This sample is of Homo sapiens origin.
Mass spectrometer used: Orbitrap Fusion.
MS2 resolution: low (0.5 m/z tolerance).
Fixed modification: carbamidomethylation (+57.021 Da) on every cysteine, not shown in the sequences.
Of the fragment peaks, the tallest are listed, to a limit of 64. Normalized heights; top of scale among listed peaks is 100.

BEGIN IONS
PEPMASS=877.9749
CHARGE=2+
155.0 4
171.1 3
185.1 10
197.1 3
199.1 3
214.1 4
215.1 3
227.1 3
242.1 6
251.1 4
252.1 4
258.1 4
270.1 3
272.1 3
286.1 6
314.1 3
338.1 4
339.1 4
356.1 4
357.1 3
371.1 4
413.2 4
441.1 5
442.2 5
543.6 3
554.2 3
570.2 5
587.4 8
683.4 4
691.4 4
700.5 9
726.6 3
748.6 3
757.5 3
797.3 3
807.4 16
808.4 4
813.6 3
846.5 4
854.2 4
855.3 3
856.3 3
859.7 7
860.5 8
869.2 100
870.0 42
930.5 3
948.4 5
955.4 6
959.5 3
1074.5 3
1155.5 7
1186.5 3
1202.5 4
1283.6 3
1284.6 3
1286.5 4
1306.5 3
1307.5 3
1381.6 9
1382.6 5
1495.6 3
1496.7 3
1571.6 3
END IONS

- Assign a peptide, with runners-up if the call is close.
  1. QLNPESIR(+10.01)PGGPGGLSR(+10.01), probability 99%

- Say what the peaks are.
  185.1 [y1], 214.1 [a2], 242.1 [b2], 272.1 [y2], 338.1 [b3-H2O], 356.1 [b3], 442.2 [y4], 554.2 [a5], 587.4 [y12++], 700.5 [y14++], 757.5 [y15++], 807.4 [y9], 808.4 [y9 isotope], 869.2 [parent-H2O++], 930.5 [b8-H2O], 948.4 [b8], 955.4 [y10-H2O], 1074.5 [a10], 1155.5 [y12-H2O], 1284.6 [y13-H2O], 1381.6 [y14-H2O], 1495.6 [y15-H2O]

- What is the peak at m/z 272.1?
  m/z 272.1 is y2: the last 2 residues (SR), charge 1+.

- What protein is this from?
  ATP-dependent RNA helicase DHX30 (DHX30, Q7L2E3), residues 167 to 183.